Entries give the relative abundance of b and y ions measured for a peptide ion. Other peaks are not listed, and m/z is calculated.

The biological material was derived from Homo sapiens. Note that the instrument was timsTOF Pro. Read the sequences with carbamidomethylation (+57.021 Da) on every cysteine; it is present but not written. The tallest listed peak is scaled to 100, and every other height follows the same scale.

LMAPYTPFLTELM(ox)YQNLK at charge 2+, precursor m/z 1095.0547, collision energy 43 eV
245.132(100) b2 | 316.169(95) b3 | 374.240(87) y3 | 576.285(70) b5 | 665.362(32) y5 |
677.333(50) b6

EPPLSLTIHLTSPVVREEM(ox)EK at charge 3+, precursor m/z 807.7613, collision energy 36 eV
276.155(72) y2 | 524.271(60) b5 | 566.787(81) y9++ | 610.303(24) y10++ | 637.356(57) b6 |
660.827(38) y11++ | 717.369(71) y12++ | 738.403(8) b7 | 785.898(100) y13++ | 842.440(89) y14++ |
851.487(35) b8 | 949.506(58) y16++ | 993.022(41) y17++ | 1049.564(56) y18++ | 1098.091(17) y19++ |
1320.646(36) y11

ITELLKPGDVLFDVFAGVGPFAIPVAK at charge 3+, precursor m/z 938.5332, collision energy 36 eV
414.271(100) y4 | 457.266(75) b4 | 527.355(63) y5 | 528.316(50) y11++ | 570.350(42) b5 |
698.445(27) b6 | 721.401(61) b13++ | 745.461(42) y7 | 770.935(51) b14++ | 842.513(82) y8 |
899.535(11) y9 | 908.498(41) b17++ | 958.032(57) b18++ | 986.543(52) b19++ | 998.603(16) y10 |
1055.625(32) y11 | 1126.662(26) y12 | 1179.698(37) b11 | 1200.664(27) b23++ | 1540.862(34) b14

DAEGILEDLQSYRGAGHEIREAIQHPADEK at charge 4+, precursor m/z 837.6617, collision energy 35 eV
316.114(37) b3 | 373.135(100) b4 | 486.219(62) b5 | 559.272(32) y5 | 599.304(31) b6 |
728.346(42) b7 | 838.400(37) b16++ | 865.434(31) y15++ | 929.464(4) y17++ | 956.457(57) b9 |
1137.553(28) y10 | 1171.548(30) b11

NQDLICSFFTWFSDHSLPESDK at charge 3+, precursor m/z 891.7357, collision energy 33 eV
358.136(68) b3 | 575.267(59) y5 | 965.436(10) y16++ | 1045.452(97) y17++ | 1101.994(92) y18++ |
1158.536(100) y19++ | 1216.049(95) y20++

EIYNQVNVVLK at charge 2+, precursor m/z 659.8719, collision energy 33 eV
243.134(33) b2 | 260.197(39) y2 | 359.265(33) y3 | 406.197(35) b3 | 458.334(9) y4 |
520.240(12) b4 | 572.377(100) y5 | 648.299(28) b5 | 671.445(36) y6 | 747.367(29) b6 |
799.504(27) y7 | 861.410(38) b7 | 913.547(51) y8 | 960.479(16) b8 | 1059.547(28) b9 |
1076.610(50) y9

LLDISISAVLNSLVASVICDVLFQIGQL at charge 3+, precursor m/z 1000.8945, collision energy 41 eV
317.182(100) y3 | 430.266(97) y4 | 705.393(12) y6 | 1192.603(22) y10

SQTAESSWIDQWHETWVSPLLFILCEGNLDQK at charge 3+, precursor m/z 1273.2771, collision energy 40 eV
674.347(91) y6 | 803.389(100) y7 | 1076.504(70) y9 | 1241.587(61) b21++ | 1336.657(96) y11

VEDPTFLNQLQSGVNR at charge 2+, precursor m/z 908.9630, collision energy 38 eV
229.118(27) b2 | 289.162(38) y2 | 344.145(31) b3 | 388.230(41) y3 | 441.198(30) b4 |
445.252(12) y4 | 532.284(100) y5 | 542.246(18) b5 | 660.342(92) y6 | 689.314(67) b6 |
773.426(44) y7 | 802.398(76) b7 | 901.485(28) y8 | 916.441(15) b8 | 1015.528(88) y9 |
1044.500(43) b9 | 1128.612(28) y10 | 1157.584(12) b10 | 1275.680(4) y11 | 1285.642(14) b11 |
1376.728(37) y12 | 1473.781(13) y13 | 1528.764(34) b14

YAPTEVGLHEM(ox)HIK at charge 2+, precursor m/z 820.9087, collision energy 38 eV
397.256(100) y3 | 562.251(66) b5 | 661.319(64) b6 | 673.334(69) y5 | 810.393(89) y6 |
831.425(66) b8 | 923.477(41) y7 | 968.484(34) b9 | 980.498(61) y8 | 1079.567(52) y9 |
1097.526(26) b10

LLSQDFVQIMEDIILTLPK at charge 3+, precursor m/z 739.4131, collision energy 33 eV
244.166(63) y2 | 314.207(93) b3 | 399.278(84) y7++ | 442.266(84) b4 | 458.297(52) y4 |
557.293(31) b5 | 571.381(38) y5 | 586.833(68) y10++ | 684.465(100) y6 | 704.361(61) b6 |
707.405(97) y12++ | 797.549(57) y7 | 803.430(37) b7 | 912.576(7) y8 | 931.488(67) b8 |
995.532(69) y17++ | 1041.619(50) y9 | 1044.572(24) b9 | 1172.660(56) y10 | 1175.613(72) b10 |
1285.744(31) y11 | 1413.802(41) y12 | 1419.682(65) b12

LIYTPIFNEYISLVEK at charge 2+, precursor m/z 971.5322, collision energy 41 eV
390.239(100) b3 | 488.308(57) y4 | 491.286(41) b4 | 575.340(37) y5 | 588.339(40) b5 |
688.424(37) y6 | 701.423(41) b6 | 851.487(76) y7 | 962.535(75) b8 | 980.530(34) y8 |
1094.573(23) y9 | 1241.641(74) y10 | 1354.725(24) y11 | 1451.778(47) y12

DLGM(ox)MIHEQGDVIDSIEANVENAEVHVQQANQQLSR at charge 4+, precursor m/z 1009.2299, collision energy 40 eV
433.175(22) b4 | 536.234(52) b9++ | 622.258(100) b11++ | 631.352(31) y5 | 671.792(33) b12++ |
677.300(22) b6 | 804.416(26) y14++ | 814.359(26) b7 | 816.432(45) y7 | 829.363(58) b15++ |
861.438(62) y15++ | 925.959(50) y16++ | 944.491(36) y8 | 950.427(92) b17++ | 1032.515(57) y18++ |
1068.033(41) y19++ | 1072.549(19) y9 | 1092.501(39) b20++ | 1132.554(38) y20++ | 1290.126(33) y23++